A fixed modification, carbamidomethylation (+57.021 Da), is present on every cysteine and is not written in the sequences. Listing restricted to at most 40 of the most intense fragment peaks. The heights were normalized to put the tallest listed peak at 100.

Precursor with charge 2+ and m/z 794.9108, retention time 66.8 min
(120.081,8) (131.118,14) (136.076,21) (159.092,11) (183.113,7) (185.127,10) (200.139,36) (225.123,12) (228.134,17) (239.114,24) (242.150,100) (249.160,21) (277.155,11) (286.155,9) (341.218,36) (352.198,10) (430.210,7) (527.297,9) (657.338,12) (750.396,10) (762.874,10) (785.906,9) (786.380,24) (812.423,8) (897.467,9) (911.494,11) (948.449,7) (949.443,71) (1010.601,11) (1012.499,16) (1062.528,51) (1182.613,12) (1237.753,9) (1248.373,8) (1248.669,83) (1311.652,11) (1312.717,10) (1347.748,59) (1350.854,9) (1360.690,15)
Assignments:
185.127 → y1
430.210 → y3
657.338 → y5
786.380 → y6
949.443 → y7
1062.528 → y8
242.150 → b2
341.218 → b3
527.297 → b4
225.123 → b2-NH3
785.906 → prec-H2O(2+)
200.139 → int. QV-CO
228.134 → int. QV
249.160 → int. LY-CO
277.155 → int. LY
286.155 → int. VW
136.076 → imm Y
159.092 → imm W
Candidate: IQVWLYEQVNMR[+10.0083] (prob. 99%)
Mods: a heavy SILAC label on R12
Calculated monoisotopic mass: 1587.8107 Da
Share of listed intensity explained: 56%
Cleavages seen: 8 of 11
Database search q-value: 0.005

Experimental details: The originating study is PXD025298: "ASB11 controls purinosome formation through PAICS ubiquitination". Organism(s): Homo sapiens. Sample conditions: material: kidney cells; treatment: proteasome inhibitor MG132; dose: 1 mM; time: 16 hours; medium: SILAC DMEM with 10% dialyzed fetal bovine serum; extract: K-ε-GG ubiquitin remnant peptide enrichment; method: SILAC (heavy Arg10/Lys6 vs light), Orbitrap Elite; silac mix: ASB11 overexpression (heavy) vs empty vector (light). The digesting enzyme was trypsin. Method used for fragmentation: HCD.